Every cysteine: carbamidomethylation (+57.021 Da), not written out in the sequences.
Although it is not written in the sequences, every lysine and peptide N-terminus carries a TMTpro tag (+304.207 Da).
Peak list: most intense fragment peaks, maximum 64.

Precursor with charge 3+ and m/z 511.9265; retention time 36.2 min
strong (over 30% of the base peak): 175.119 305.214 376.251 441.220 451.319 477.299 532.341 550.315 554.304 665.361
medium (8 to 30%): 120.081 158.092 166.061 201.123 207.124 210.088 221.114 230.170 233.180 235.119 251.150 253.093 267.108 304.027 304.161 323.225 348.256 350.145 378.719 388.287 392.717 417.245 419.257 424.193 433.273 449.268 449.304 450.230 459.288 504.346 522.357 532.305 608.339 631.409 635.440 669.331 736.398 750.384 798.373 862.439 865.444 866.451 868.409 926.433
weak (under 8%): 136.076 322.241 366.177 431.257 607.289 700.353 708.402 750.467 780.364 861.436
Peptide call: ATMGAEDIHER, probability 0.99
Modified residues: only the fixed ones
Intensity explained: 55%
Cleavages seen: 10 of 10
Protein's organism: Rattus norvegicus
Order not shown by the fragments: none
Assigned peaks: 158.092 [y1-NH3], 175.119 [y1], 221.114 [y3^2], 251.150 [internal IH], 267.108 [internal HE], 304.161 [y2], 305.214 [cleaved tag], 348.256 [a1], 366.177 [internal DIH], 376.251 [b1], 424.193 [y3-NH3], 441.220 [y3], 449.304 [a2], 459.288 [b2-H2O], 477.299 [b2], 554.304 [y4], 608.339 [b3], 665.361 [b4], 669.331 [y5], 708.402 [a5], 736.398 [b5], 780.364 [y6-H2O], 798.373 [y6], 865.444 [b6], 926.433 [y8]

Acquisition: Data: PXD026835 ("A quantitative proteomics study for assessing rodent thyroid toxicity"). The sample analysed here came from Rattus norvegicus. Sample details: strain: Wistar (RjHan:WI), male; material: liver; fraction: 2. Digestion of the proteins employed trypsin. Measured on Q Exactive HF (HCD).